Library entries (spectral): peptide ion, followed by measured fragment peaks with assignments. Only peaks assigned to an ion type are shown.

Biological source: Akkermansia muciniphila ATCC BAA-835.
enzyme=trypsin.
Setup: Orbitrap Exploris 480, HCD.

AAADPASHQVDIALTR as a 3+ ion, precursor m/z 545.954
110.071 : 0.027 = immonium H
115.087 : 0.346 = a2
141.103 : 0.014 = internal-PA-CO
143.081 : 0.414 = b2
159.077 : 0.027 = internal-AS
169.097 : 0.067 = internal-PA
175.119 : 0.029 = y1
187.072 : 0.031 = internal-AD
214.119 : 0.075 = b3
225.099 : 0.023 = internal-SH
256.130 : 0.029 = internal-PAS
258.107 : 0.055 = internal-AAD
266.125 : 0.014 = internal-HQ
276.167 : 0.023 = y2
284.124 : 0.034 = internal-ADP
329.145 : 0.068 = b4
353.156 : 0.023 = internal-SHQ
355.161 : 0.018 = internal-AADP
365.193 : 0.020 = internal-HQV
389.248 : 0.054 = y3
393.189 : 0.038 = internal-PASH
460.287 : 0.087 = y4
521.245 : 0.051 = internal-PASHQ
526.795 : 0.130 = y9++
561.311 : 0.023 = y10-H2O++
561.803 : 0.015 = y10-NH3++
570.312 : 0.155 = y10++
573.372 : 0.123 = y5
597.313 : 0.015 = y11-NH3++
605.831 : 0.092 = y11++
620.317 : 0.023 = internal-PASHQV
645.347 : 0.081 = y12-H2O++
645.846 : 0.096 = y12-NH3++
654.357 : 1.000 = y12++
688.401 : 0.134 = y6
711.868 : 0.160 = y13++
738.384 : 0.017 = y14-H2O++
738.887 : 0.027 = y14-H2O++ isotope
747.388 : 0.234 = y14++
782.911 : 0.078 = y15++
787.467 : 0.160 = y7
897.508 : 0.016 = y8-H2O
915.525 : 0.210 = y8
1052.587 : 0.082 = y9
1139.622 : 0.064 = y10
1210.654 : 0.024 = y11
Chance of being right: 99%

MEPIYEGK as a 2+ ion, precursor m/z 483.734
102.055 : 0.021 = immonium E
104.053 : 0.314 = immonium M
129.102 : 0.045 = y1-H2O
130.086 : 0.015 = y1-NH3
136.076 : 0.023 = immonium Y
147.113 : 0.025 = y1
183.149 : 0.239 = internal-PI-CO
186.124 : 0.033 = y2-H2O
204.134 : 0.188 = y2
211.144 : 0.143 = internal-PI
233.095 : 0.689 = a2
243.080 : 0.013 = b2-H2O
261.090 : 0.319 = b2
293.112 : 0.045 = internal-YE
315.165 : 0.079 = y3-H2O
333.176 : 0.130 = y3
350.136 : 0.030 = internal-YEG
353.692 : 0.611 = y6++
374.206 : 0.088 = internal-PIY
478.231 : 0.018 = y4-H2O
496.240 : 0.597 = y4
503.250 : 0.159 = internal-EPIY
560.270 : 0.032 = internal-PIYEG
609.324 : 0.214 = y5
688.369 : 0.027 = y6-H2O
706.377 : 1.000 = y6
817.406 : 0.056 = y7-H2O
835.420 : 0.058 = y7
Chance of being right: 99%

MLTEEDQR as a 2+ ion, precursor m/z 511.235
102.055 : 0.055 = immonium E
104.053 : 0.203 = immonium M
175.119 : 0.035 = y1
187.143 : 0.014 = internal-LT-CO
197.128 : 0.012 = internal-LT-H2O
203.103 : 0.036 = internal-TE-CO
213.086 : 0.013 = internal-TE-H2O
215.139 : 0.022 = internal-LT
217.137 : 0.747 = a2
231.097 : 0.034 = internal-TE
245.131 : 0.145 = b2
286.150 : 0.025 = y2-NH3
303.177 : 0.373 = y2
328.169 : 0.016 = b3-H2O
346.179 : 0.037 = b3
380.167 : 0.019 = y6-H2O++
389.169 : 0.015 = y6++
418.205 : 0.057 = y3
436.707 : 0.043 = y7-H2O++
502.225 : 0.035 = precursor-H2O++
529.236 : 0.011 = y4-H2O
547.246 : 0.179 = y4
676.289 : 0.219 = y5
759.324 : 0.026 = y6-H2O
760.308 : 0.022 = y6-NH3
777.336 : 1.000 = y6
872.410 : 0.055 = y7-H2O
890.420 : 0.220 = y7
Chance of being right: 99%